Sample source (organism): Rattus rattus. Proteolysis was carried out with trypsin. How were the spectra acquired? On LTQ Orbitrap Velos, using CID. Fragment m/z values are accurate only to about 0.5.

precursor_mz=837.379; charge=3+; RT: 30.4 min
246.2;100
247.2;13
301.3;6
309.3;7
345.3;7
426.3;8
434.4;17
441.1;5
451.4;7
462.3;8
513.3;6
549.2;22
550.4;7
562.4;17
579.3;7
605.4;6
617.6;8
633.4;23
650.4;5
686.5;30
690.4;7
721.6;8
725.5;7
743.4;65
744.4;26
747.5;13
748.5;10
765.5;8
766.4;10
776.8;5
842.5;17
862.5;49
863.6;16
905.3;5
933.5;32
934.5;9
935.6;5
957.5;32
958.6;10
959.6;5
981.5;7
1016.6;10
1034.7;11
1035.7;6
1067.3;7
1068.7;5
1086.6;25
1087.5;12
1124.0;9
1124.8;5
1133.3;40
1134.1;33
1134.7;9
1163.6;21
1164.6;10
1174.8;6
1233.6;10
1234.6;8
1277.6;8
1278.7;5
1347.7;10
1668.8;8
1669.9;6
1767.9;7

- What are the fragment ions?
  [(246.2, "y2"), (434.4, "b1"), (462.3, "y4"), (549.2, "y5"), (550.4, "y5 iso1"), (562.4, "b2"), (605.4, "a3"), (617.6, "y11++"), (633.4, "b3"), (650.4, "y19+++"), (686.5, "y6"), (690.4, "b4"), (725.5, "y7-H2O"), (743.4, "y7"), (744.4, "y7 iso1"), (747.5, "b5"), (842.5, "y8"), (862.5, "b6"), (863.6, "b6 iso1"), (933.5, "b7"), (934.5, "b7 iso1"), (957.5, "y9"), (958.6, "y9 iso1"), (981.5, "b16++"), (1034.7, "b8"), (1035.7, "b8 iso1"), (1086.6, "y10"), (1087.5, "y10 iso1"), (1133.3, "b19++"), (1163.6, "b9"), (1164.6, "b9 iso1"), (1233.6, "y11"), (1234.6, "y11 iso1"), (1277.6, "b10"), (1278.7, "b10 iso1"), (1347.7, "y12"), (1668.8, "b13"), (1669.9, "b13 iso1"), (1767.9, "b14")]

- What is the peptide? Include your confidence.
  [+304.2054]-EQAGGDATENFEDVGHSTDAR
Certainty: almost certain